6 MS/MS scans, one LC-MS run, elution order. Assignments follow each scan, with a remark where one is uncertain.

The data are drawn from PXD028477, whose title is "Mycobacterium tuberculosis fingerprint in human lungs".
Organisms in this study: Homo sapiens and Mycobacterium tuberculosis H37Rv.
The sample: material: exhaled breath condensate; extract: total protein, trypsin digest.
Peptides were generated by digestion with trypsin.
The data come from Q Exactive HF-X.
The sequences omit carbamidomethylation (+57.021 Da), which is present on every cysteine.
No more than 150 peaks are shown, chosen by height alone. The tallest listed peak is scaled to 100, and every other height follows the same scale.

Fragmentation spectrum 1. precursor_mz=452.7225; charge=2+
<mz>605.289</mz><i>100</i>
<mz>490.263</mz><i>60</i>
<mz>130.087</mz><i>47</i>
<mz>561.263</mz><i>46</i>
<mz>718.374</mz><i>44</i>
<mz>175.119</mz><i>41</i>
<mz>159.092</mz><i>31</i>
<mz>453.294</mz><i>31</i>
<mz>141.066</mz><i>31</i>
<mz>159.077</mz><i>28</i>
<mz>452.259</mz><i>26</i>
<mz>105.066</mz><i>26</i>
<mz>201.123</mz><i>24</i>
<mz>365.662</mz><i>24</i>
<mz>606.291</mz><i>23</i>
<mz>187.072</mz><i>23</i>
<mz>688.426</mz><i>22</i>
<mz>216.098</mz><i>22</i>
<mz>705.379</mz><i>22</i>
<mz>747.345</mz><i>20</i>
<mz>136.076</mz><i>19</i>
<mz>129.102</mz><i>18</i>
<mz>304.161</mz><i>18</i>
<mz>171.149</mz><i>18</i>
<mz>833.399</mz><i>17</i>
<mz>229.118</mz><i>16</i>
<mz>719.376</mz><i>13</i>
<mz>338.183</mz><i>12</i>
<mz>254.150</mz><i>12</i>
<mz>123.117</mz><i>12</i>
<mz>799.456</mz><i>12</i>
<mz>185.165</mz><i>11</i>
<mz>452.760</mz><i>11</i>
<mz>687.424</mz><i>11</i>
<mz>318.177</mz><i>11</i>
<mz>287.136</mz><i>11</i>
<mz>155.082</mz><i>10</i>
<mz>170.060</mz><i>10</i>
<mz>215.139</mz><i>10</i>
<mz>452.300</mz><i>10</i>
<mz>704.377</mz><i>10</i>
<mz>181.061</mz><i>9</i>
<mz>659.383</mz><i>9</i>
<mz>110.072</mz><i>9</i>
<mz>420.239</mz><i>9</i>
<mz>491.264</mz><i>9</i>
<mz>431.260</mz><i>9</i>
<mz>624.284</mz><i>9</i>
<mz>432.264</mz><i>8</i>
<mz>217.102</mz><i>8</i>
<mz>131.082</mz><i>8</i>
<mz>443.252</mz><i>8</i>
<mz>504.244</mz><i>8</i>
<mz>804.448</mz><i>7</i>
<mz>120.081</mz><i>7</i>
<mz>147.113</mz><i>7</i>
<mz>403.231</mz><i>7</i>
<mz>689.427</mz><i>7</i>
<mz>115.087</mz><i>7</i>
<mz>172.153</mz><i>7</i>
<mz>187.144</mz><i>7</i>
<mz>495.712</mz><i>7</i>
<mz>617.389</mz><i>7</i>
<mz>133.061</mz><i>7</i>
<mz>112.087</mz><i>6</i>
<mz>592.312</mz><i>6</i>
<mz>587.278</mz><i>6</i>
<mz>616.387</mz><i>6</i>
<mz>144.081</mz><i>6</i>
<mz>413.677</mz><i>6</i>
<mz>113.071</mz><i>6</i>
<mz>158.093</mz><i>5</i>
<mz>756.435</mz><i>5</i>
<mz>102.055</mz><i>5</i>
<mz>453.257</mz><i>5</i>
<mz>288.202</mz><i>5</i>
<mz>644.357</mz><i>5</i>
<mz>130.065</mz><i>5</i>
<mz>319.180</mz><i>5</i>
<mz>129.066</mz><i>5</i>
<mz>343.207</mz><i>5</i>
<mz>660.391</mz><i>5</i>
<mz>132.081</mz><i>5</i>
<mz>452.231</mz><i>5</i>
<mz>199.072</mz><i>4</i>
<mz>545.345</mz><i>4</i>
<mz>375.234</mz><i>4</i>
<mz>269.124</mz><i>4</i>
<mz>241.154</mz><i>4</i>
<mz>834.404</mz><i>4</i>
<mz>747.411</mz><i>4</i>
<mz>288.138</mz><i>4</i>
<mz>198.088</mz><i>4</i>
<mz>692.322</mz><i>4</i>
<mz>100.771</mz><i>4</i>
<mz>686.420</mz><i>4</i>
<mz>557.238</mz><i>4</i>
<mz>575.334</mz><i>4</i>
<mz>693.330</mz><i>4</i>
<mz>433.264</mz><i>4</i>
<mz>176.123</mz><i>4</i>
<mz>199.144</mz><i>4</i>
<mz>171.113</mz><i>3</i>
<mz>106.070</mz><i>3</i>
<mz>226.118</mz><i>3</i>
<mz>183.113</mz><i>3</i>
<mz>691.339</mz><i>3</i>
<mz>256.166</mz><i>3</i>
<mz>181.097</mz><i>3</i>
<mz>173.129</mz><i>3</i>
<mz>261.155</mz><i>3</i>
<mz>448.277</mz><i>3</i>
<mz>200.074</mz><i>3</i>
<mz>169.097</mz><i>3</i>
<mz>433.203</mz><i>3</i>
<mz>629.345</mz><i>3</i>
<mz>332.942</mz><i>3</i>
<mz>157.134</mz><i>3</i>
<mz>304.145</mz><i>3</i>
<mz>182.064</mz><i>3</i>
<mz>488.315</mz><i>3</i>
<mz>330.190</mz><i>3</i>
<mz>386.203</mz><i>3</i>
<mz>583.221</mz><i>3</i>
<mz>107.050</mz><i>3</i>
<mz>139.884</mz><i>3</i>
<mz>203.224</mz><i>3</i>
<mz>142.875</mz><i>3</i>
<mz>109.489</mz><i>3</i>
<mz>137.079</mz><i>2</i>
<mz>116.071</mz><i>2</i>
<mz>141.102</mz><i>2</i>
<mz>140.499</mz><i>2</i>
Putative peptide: ADIDSVER
Reliability: confident, 99%
Could also be: none close
PTMs: none
Elemental formula: C36H61N11O16
Fragment matches:
102.055  imm(E)
112.087  imm(R-NH3)
158.093  y1-NH3
159.077  a2
175.119  y1
176.123  y1 M+1
187.072  b2
287.136  y2-NH3
288.138  y2-NH3 M+1
304.161  y2
386.203  y3-NH3
403.231  y3
490.263  y4
491.264  y4 M+1
587.278  y5-H2O
605.289  y5
606.291  y5 M+1
718.374  y6
719.376  y6 M+1
833.399  y7
834.404  y7 M+1

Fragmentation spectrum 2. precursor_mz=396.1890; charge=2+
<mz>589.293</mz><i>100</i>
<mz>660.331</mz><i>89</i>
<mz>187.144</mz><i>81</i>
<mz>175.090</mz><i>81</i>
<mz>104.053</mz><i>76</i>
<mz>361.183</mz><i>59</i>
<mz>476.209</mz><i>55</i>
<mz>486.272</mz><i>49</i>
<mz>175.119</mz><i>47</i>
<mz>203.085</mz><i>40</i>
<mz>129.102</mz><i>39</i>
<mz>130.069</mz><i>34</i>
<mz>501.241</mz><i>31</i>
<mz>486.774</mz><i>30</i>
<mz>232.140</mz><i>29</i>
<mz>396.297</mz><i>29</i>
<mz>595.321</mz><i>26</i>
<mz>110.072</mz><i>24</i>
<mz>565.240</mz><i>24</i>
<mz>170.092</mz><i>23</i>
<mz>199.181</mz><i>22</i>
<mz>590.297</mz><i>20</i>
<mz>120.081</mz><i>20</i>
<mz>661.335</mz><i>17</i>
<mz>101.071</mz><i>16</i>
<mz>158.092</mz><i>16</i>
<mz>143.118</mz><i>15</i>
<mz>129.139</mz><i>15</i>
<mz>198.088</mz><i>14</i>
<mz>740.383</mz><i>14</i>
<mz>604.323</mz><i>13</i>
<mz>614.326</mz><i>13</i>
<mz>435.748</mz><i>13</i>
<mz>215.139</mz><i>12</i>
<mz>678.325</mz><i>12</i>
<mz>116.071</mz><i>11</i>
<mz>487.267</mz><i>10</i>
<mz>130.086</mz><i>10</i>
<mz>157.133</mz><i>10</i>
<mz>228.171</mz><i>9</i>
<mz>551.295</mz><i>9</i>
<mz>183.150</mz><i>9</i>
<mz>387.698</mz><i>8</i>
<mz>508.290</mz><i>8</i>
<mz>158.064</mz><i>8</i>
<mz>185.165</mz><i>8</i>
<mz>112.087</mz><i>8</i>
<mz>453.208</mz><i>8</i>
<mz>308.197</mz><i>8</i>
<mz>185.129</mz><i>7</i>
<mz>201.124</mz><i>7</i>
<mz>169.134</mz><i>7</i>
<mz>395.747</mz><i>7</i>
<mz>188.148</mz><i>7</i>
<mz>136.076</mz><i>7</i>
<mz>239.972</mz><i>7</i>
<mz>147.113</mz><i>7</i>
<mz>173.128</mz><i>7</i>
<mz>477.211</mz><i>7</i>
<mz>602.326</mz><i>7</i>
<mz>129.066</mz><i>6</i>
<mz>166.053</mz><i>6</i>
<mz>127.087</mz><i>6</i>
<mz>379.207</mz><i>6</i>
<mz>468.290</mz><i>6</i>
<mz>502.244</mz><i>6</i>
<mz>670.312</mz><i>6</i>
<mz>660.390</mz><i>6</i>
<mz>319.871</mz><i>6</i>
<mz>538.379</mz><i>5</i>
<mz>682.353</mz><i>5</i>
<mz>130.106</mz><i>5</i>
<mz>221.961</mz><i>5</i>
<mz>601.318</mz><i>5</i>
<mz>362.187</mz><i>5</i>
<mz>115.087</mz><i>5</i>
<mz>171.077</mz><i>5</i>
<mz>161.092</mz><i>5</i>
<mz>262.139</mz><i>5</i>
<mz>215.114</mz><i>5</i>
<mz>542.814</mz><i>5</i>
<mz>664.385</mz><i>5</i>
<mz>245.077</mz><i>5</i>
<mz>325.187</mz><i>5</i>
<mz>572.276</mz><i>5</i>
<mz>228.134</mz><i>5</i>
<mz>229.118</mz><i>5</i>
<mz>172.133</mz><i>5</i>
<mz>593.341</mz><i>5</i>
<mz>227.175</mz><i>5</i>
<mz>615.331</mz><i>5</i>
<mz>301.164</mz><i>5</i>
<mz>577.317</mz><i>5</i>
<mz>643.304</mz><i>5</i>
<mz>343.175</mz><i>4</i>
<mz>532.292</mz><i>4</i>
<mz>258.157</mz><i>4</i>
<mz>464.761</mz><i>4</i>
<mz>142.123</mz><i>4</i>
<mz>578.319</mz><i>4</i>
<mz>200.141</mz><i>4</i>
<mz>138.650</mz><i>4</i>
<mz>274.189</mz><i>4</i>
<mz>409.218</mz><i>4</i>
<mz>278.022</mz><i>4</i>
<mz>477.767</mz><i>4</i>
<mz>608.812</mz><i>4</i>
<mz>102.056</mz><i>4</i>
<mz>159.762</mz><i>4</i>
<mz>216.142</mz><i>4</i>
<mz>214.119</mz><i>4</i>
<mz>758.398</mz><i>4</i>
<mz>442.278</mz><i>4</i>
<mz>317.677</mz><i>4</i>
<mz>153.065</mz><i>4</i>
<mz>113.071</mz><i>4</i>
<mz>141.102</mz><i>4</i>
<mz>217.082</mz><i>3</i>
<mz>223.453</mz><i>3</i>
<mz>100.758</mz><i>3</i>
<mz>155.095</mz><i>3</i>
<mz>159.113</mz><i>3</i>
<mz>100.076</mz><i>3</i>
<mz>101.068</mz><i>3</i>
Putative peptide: MALDEGR
Reliability: probable, 95%
Could also be: none close
PTMs: none
Elemental formula: C31H54N10O12S
Fragment matches:
102.056  imm(E)
104.053  imm(M)
112.087  imm(R-NH3)
157.133  internal AL-CO
158.092  y1-NH3
175.090  a2
175.119  y1
185.129  internal AL
201.124  internal LD-CO
203.085  b2
215.114  y2-NH3
217.082  internal DE-CO
229.118  internal LD
232.140  y2
245.077  internal DE
343.175  y3-H2O
361.183  y3
362.187  y3 M+1
476.209  y4
477.211  y4 M+1
589.293  y5
590.297  y5 M+1
643.304  y6-NH3
660.331  y6
661.335  y6 M+1

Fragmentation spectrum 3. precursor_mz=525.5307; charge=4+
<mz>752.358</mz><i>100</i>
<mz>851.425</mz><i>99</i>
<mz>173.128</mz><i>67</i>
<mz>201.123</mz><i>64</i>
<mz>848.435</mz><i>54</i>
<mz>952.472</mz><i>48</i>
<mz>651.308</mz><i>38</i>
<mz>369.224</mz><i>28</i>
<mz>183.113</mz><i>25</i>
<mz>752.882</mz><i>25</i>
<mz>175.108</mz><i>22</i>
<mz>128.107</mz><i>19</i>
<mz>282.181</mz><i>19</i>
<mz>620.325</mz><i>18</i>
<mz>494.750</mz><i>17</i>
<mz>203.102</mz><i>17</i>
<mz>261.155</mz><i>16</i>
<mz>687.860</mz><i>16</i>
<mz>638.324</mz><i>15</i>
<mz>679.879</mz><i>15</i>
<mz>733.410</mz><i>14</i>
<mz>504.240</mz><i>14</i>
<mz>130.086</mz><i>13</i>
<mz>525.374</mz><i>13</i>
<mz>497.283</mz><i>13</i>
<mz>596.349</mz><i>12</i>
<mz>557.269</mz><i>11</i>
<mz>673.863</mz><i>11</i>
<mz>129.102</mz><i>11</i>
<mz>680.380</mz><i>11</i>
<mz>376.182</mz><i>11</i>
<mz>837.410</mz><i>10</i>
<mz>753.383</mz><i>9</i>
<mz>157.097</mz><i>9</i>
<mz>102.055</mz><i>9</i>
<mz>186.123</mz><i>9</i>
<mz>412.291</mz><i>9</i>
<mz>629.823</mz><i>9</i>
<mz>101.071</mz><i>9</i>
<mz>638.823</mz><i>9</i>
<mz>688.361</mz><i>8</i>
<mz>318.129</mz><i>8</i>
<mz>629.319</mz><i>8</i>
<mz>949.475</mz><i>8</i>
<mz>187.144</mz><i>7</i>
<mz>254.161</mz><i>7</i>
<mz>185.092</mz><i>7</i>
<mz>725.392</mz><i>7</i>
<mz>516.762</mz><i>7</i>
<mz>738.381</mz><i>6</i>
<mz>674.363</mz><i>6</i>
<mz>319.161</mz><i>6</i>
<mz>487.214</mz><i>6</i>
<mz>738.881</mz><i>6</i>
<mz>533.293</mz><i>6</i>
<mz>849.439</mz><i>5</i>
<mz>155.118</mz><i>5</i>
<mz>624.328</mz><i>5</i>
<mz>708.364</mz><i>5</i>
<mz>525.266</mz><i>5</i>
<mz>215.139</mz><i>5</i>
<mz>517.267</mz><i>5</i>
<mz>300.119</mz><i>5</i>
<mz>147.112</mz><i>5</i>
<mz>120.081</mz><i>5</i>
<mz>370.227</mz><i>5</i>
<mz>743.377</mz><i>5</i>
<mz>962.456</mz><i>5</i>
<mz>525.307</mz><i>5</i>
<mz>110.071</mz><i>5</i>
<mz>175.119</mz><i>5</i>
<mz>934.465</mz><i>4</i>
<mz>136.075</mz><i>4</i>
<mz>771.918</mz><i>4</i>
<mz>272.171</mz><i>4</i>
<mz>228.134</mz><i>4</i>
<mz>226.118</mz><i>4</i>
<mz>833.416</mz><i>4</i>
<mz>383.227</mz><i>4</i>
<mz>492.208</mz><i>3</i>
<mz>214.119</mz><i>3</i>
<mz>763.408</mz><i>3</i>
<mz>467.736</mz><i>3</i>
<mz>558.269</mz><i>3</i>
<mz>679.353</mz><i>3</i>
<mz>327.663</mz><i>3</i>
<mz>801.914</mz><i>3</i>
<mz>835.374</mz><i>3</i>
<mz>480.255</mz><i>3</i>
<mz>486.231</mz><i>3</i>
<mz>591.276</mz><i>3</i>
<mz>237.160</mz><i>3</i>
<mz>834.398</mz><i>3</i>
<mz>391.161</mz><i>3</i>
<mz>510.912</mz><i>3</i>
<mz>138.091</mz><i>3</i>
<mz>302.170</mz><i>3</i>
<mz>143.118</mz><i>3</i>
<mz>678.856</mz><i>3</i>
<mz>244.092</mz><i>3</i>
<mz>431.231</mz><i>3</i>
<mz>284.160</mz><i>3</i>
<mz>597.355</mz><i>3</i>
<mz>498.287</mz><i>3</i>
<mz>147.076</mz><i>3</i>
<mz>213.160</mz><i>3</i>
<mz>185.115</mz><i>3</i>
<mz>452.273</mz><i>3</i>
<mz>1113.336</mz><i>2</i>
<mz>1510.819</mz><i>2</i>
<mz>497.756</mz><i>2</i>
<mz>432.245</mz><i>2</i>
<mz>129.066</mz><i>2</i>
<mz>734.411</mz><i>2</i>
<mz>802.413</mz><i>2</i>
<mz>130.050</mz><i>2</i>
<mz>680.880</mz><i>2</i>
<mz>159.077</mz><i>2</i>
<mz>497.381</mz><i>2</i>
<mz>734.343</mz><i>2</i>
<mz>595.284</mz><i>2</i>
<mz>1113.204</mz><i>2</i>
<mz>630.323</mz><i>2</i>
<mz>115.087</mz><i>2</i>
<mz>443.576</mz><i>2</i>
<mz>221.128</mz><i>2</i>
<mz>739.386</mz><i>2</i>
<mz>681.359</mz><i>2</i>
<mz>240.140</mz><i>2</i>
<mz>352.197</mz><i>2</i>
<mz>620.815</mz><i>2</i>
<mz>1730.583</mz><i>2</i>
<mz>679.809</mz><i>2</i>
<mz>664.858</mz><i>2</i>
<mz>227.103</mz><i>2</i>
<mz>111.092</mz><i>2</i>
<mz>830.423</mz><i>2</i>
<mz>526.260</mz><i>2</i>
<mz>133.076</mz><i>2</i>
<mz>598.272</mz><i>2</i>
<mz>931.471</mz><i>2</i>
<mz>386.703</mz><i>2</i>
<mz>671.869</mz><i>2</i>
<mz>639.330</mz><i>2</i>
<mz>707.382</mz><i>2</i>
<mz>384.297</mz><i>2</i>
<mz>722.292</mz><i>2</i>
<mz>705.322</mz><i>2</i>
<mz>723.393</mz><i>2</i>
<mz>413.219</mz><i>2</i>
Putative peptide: SSRPEPSPRPPSVEVQPRP
Reliability: confident, 99%
Could also be: none close
PTMs: none
Elemental formula: C90H147N29O29
Fragment matches:
101.071  imm(Q)
102.055  imm(E)
147.076  a2
185.115  y3 2+
254.161  y2-H2O
272.171  y2
327.663  b6 2+
352.197  y3-NH3
369.224  y3
370.227  y3 M+1
480.255  y4-NH3
497.283  y4
497.756  b9 2+
498.287  y4 M+1
557.269  b5
558.269  b5 M+1
596.349  y5
597.355  y5 M+1
629.319  b12-H2O 2+
629.823  b12-H2O 2+ M+1
630.323  b12-H2O 2+ M+2
638.324  b12 2+
638.823  b12 2+ M+1
639.330  b12 2+ M+2
678.856  b13-H2O 2+
679.353  b13-H2O 2+ M+1
679.879  y12 2+
680.380  y12 2+ M+1
680.880  y12 2+ M+2
687.860  b13 2+
688.361  b13 2+ M+1
707.382  y6-H2O
708.364  y6-NH3
723.393  y13 2+
725.392  y6
743.377  b14-H2O 2+
763.408  y14-NH3 2+
771.918  y14 2+
801.914  b15 2+
802.413  b15 2+ M+1
Probably mixed in: VTVTFQDNK (2+, m/z 526.27): y1 147.112, b2 201.123, y2 261.155, y3 376.182, y4 504.240, y5 651.308, y6 752.358, y7 851.425, y8 952.472

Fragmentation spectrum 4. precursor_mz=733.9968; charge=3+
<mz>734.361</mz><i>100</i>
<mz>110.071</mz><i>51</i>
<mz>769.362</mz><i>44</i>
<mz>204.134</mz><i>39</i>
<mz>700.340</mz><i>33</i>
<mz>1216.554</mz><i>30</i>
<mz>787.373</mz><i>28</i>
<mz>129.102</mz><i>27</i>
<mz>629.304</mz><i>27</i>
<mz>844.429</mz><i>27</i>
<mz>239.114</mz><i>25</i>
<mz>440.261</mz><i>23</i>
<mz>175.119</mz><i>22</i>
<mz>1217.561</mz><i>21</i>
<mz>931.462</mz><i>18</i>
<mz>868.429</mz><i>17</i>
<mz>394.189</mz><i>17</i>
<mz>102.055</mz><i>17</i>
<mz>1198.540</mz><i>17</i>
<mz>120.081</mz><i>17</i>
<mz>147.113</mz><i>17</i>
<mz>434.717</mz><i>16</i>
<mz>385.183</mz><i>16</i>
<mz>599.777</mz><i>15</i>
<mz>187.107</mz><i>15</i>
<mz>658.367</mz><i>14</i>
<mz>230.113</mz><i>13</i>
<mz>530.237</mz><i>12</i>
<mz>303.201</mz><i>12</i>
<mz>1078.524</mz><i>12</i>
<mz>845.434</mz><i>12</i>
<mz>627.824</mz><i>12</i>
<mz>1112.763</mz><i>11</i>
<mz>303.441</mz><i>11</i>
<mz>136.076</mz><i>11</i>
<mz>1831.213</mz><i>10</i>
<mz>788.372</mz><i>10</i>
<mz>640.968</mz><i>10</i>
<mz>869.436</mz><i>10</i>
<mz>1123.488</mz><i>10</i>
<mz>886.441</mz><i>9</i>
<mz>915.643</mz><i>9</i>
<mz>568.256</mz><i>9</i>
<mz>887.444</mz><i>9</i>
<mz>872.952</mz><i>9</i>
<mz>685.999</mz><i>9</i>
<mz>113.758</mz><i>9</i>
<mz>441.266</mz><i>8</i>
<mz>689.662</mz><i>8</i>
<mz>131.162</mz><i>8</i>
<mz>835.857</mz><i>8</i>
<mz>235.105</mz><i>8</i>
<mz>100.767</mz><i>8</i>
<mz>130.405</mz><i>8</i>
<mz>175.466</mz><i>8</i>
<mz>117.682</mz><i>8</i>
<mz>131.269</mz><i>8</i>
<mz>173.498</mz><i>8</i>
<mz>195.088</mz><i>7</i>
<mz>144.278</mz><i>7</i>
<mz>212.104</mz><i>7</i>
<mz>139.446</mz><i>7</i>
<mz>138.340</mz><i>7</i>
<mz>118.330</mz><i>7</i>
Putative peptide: no reliable match

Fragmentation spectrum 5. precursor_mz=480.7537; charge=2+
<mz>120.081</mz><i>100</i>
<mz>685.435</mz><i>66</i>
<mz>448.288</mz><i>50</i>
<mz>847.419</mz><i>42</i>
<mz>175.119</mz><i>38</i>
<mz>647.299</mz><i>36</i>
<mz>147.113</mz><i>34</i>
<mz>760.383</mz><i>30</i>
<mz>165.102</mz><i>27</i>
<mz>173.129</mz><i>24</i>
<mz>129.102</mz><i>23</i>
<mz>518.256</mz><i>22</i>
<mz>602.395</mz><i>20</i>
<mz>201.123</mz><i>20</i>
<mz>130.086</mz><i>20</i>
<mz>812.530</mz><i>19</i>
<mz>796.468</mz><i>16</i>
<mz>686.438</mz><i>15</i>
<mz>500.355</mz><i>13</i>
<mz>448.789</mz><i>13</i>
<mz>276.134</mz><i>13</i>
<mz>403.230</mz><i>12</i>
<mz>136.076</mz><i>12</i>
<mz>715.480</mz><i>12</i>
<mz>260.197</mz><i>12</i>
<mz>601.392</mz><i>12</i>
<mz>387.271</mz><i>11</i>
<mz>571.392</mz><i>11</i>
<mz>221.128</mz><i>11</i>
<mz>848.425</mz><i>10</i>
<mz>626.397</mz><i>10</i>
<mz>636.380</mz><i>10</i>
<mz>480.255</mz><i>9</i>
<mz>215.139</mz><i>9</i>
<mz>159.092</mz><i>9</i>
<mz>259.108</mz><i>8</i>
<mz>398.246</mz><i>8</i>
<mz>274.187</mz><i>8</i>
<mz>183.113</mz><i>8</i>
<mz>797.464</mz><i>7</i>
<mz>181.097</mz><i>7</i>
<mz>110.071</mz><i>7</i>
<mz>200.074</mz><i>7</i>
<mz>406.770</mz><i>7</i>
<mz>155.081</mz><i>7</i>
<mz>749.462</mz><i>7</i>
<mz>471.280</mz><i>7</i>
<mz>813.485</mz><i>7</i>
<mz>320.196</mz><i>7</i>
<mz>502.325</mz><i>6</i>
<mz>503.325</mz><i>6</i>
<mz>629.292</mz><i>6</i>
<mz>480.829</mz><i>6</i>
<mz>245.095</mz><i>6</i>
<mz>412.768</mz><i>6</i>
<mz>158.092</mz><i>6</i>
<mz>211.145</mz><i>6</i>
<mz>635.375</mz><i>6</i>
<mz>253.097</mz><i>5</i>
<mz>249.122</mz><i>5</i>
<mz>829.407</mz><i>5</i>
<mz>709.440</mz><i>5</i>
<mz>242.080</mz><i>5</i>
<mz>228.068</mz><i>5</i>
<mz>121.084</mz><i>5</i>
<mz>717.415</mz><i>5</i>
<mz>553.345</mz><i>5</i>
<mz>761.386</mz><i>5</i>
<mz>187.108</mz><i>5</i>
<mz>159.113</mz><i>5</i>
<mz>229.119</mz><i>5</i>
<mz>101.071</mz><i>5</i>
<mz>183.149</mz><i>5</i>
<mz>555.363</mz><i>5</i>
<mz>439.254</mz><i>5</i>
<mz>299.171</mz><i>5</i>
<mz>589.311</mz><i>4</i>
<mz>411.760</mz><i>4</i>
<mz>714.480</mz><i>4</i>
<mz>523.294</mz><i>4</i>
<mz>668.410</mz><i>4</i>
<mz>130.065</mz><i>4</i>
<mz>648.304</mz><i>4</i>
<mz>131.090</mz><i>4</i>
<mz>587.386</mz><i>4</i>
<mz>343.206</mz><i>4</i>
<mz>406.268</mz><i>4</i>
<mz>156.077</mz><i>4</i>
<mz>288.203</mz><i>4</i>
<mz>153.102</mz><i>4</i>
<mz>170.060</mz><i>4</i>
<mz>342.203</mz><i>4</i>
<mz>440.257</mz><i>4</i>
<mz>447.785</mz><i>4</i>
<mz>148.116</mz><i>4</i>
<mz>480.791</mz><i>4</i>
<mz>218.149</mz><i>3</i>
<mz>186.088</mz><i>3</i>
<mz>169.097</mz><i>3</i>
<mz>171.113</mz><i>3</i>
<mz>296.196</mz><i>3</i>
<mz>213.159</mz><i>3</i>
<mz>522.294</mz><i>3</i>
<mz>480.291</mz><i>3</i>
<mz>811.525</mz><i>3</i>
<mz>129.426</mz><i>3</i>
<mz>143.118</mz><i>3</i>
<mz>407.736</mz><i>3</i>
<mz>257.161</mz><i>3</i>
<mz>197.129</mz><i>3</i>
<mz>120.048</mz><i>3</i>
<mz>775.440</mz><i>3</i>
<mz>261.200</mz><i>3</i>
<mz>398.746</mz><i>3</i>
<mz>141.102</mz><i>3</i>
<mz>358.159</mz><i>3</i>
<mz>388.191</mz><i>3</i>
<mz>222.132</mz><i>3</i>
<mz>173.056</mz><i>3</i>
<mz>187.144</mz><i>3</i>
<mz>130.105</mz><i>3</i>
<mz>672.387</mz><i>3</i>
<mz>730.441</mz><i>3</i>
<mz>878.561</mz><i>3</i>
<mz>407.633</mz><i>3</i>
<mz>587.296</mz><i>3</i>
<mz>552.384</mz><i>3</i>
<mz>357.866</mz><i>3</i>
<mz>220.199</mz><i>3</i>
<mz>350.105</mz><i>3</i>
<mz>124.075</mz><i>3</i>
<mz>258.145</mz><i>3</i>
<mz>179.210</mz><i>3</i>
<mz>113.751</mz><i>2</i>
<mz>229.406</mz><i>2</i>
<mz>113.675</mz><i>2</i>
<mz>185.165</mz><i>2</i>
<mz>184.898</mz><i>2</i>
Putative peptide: LSIEDLDR
Reliability: probable, 95%
Could also be: none close
PTMs: none
Elemental formula: C40H69N11O16
Fragment matches:
158.092  y1-NH3
173.129  a2
175.119  y1
183.113  b2-H2O
201.123  b2
296.196  b3-H2O
358.159  internal IED
403.230  y3
518.256  y4
629.292  y5-H2O
647.299  y5
648.304  y5 M+1
760.383  y6
761.386  y6 M+1
829.407  y7-H2O
847.419  y7
848.425  y7 M+1
Probably mixed in: M(ox)PLVEIIK (2+, m/z 479.79): y1 147.113, b2 245.095, y2 260.197, y4 502.325, y5 601.392, y6 714.480, y7 811.525

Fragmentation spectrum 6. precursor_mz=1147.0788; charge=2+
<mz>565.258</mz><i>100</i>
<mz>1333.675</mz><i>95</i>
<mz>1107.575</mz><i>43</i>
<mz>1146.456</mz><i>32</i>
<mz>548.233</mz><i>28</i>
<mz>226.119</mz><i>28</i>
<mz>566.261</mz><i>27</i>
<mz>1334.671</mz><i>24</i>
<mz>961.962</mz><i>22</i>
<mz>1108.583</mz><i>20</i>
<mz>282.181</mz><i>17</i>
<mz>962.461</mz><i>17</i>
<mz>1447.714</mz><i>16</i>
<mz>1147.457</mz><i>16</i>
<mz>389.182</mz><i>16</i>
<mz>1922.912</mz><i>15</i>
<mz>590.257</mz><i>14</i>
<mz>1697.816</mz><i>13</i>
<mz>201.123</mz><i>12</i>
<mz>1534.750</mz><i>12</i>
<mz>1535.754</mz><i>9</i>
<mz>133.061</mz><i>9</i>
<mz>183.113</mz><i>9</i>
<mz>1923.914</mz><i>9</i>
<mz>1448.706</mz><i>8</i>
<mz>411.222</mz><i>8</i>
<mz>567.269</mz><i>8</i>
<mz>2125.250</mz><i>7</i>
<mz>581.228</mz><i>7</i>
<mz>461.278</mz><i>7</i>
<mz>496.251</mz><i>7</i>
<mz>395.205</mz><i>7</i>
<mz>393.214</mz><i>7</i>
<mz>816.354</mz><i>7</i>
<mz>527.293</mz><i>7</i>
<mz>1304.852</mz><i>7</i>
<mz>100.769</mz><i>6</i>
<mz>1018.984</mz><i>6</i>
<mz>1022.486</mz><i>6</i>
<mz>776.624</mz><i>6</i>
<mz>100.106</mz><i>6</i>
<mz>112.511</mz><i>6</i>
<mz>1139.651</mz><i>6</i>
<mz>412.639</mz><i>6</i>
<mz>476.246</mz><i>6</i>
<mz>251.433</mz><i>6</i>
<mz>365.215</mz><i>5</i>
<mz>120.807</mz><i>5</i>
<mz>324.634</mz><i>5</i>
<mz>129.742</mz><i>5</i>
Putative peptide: VTVAPQYSNPEPAGTATITGYR
Reliability: probable, 90%
Could also be: none close
PTMs: none
Elemental formula: C101H157N27O34
Fragment matches:
183.113  b2-H2O
201.123  b2
226.119  internal PQ
282.181  b3-H2O
389.182  internal PQY
395.205  y3
496.251  y4
590.257  internal PQYSN
961.962  y18 2+
962.461  y18 2+ M+1
1107.575  y11
1108.583  y11 M+1
1333.675  y13
1334.671  y13 M+1
1447.714  y14
1448.706  y14 M+1
1534.750  y15
1535.754  y15 M+1
1697.816  y16
1922.912  y18
1923.914  y18 M+1